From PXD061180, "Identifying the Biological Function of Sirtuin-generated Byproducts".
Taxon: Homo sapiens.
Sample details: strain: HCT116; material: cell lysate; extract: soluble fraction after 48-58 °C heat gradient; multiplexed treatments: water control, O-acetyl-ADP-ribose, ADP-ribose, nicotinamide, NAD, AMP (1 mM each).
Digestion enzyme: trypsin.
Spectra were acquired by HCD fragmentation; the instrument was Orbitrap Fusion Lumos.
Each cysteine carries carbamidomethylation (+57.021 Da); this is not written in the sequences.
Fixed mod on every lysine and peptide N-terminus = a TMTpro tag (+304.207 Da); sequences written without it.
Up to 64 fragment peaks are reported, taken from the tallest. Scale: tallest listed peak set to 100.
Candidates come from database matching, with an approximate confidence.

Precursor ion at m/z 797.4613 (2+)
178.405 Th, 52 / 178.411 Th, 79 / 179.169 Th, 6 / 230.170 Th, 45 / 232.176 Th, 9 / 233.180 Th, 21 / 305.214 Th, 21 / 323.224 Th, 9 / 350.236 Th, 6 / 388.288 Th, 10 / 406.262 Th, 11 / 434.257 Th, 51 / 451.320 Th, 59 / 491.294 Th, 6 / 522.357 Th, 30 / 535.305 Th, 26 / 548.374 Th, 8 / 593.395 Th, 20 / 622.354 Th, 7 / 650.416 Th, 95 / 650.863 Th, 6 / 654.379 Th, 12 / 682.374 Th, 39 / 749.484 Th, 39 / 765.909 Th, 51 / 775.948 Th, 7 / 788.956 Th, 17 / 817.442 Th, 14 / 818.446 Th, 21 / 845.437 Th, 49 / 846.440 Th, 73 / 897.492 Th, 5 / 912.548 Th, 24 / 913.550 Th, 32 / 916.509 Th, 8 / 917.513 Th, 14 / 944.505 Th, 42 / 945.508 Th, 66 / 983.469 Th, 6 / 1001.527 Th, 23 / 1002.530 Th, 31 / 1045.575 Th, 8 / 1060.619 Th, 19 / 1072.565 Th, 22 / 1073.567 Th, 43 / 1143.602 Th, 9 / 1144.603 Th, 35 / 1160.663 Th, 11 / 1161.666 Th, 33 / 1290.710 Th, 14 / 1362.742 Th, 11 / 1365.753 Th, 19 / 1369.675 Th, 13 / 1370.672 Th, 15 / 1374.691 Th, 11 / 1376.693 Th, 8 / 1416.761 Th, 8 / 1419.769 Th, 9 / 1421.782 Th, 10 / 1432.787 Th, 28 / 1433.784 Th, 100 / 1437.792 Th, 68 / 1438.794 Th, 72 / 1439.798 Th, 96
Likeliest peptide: ETFYVGAAK 0.99
Molecular formula: C62[13C]14H118N12[15N]4O20
Calculated monoisotopic mass: 1592.9059 Da
Mass error: +1.3 ppm
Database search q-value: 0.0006
Order taken from the database: none
Assignments:
178.405 Th, 52 (n/a) / 178.411 Th, 79 (n/a) / 179.169 Th, 6 (n/a) / 230.170 Th, 45 (n/a) / 232.176 Th, 9 (n/a) / 233.180 Th, 21 (n/a) / 305.214 Th, 21 (whole tag) / 323.224 Th, 9 (n/a) / 350.236 Th, 6 (n/a) / 388.288 Th, 10 (n/a) / 406.262 Th, 11 (a1) / 434.257 Th, 51 (b1) / 451.320 Th, 59 (y1) / 491.294 Th, 6 (n/a) / 522.357 Th, 30 (y2) / 535.305 Th, 26 (b2) / 548.374 Th, 8 (n/a) / 593.395 Th, 20 (y3) / 622.354 Th, 7 (n/a) / 650.416 Th, 95 (y4) / 650.863 Th, 6 (n/a) / 654.379 Th, 12 (a3) / 682.374 Th, 39 (b3) / 749.484 Th, 39 (y5) / 765.909 Th, 51 (n/a) / 775.948 Th, 7 (n/a) / 788.956 Th, 17 (n/a) / 817.442 Th, 14 (a4) / 818.446 Th, 21 (n/a) / 845.437 Th, 49 (b4) / 846.440 Th, 73 (n/a) / 897.492 Th, 5 (n/a) / 912.548 Th, 24 (y6) / 913.550 Th, 32 (n/a) / 916.509 Th, 8 (a5) / 917.513 Th, 14 (n/a) / 944.505 Th, 42 (b5) / 945.508 Th, 66 (n/a) / 983.469 Th, 6 (n/a) / 1001.527 Th, 23 (b6) / 1002.530 Th, 31 (n/a) / 1045.575 Th, 8 (n/a) / 1060.619 Th, 19 (n/a) / 1072.565 Th, 22 (b7) / 1073.567 Th, 43 (n/a) / 1143.602 Th, 9 (b8) / 1144.603 Th, 35 (n/a) / 1160.663 Th, 11 (y8) / 1161.666 Th, 33 (n/a) / 1290.710 Th, 14 (n/a) / 1362.742 Th, 11 (n/a) / 1365.753 Th, 19 (n/a) / 1369.675 Th, 13 (n/a) / 1370.672 Th, 15 (n/a) / 1374.691 Th, 11 (n/a) / 1376.693 Th, 8 (n/a) / 1416.761 Th, 8 (n/a) / 1419.769 Th, 9 (n/a) / 1421.782 Th, 10 (n/a) / 1432.787 Th, 28 (n/a) / 1433.784 Th, 100 (n/a) / 1437.792 Th, 68 (n/a) / 1438.794 Th, 72 (n/a) / 1439.798 Th, 96 (n/a)